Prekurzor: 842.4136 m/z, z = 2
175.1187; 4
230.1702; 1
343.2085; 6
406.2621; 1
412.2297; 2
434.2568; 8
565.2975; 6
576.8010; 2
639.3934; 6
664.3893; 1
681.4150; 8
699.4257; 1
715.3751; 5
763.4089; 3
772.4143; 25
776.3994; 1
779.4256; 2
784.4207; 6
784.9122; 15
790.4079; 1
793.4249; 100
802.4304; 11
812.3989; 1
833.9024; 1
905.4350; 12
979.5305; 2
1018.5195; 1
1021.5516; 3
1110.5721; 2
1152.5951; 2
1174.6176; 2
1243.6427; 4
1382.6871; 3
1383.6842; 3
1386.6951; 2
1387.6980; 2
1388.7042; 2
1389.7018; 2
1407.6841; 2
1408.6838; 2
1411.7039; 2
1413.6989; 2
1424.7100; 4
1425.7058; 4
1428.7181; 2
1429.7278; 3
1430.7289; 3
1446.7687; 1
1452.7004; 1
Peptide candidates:
#1 [+304.2071]-EMPQDLRS[+79.9663]PAR 0.99
Modifications: a TMTpro tag on the N-terminus and phosphorylation on S8
Elemental formula: C61[13C]7H116N19[15N]2O24PS
Calculated mass: 1682.8136 Da
Mass error: -0.6 ppm
Share of listed intensity explained: 57%
Bonds covered: 8 of 10
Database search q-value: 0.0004
Protein's organism: Homo sapiens
Residues whose order the peaks leave open: P3-Q4, P9-A10
Fragment ions:
175.1187: y1
343.2085: y3
434.2568: b1
565.2975: b2
790.4079: b4
905.4350: b5
1018.5195: b6
1174.6176: b7
412.2297: y4-H3PO4
681.4150: y6-H3PO4
1021.5516: y9-H3PO4
1152.5951: y10-H3PO4
576.8010: y10-H3PO4 2+
1243.6427: b8-H3PO4
406.2621: a1
793.4249: precursor-H3PO4 2+
833.9024: precursor-NH3 2+

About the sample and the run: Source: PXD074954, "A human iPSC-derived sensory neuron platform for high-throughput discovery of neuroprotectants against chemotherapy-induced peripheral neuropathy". Sample: Homo sapiens. Experimental condition: run type: fraction series; extract: Fe-NTA phosphopeptide enrichment; fraction: 21. The proteins had been digested by trypsin. Note that the data were acquired on Orbitrap Ascend with HCD fragmentation.